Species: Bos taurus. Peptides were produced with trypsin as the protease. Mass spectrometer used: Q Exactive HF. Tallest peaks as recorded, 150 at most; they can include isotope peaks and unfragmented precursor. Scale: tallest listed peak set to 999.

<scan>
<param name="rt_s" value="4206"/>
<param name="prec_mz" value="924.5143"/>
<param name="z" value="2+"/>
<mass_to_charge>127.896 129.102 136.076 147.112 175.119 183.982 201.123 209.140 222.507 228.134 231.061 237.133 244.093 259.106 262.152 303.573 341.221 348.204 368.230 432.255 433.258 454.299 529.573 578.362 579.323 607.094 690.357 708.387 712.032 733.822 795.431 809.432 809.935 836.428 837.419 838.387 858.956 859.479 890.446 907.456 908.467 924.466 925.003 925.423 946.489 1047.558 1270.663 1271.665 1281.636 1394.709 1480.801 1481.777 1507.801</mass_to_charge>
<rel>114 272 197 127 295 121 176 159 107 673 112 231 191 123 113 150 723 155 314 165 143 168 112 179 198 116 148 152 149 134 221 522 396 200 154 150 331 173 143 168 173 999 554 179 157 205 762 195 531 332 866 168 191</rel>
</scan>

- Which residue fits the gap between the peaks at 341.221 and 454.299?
  Subtraction gives 113.078, which matches the residue mass of leucine or isoleucine (L/I) (113.084).

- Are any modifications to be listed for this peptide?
  No modifications to list.

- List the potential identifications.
  INIILSETDRDPLHVI (99%)

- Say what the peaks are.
  201.123 is internal-LS | 209.140 is internal-HV-CO | 228.134 is b2 | 237.133 is internal-HV | 341.221 is b3 | 348.204 is internal-PLH | 368.230 is y3 | 454.299 is b4 | 578.362 is y5 | 809.432 is b14^2 | 809.935 is b14^2 M+1 | 858.956 is b15^2 | 946.489 is y8-H2O | 1047.558 is y9-H2O | 1270.663 is b11 | 1271.665 is b11 M+1 | 1281.636 is y11 | 1394.709 is y12 | 1480.801 is b13 | 1507.801 is y13

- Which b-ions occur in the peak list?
  b2, b3, b4, b11, b13, b14 and b15.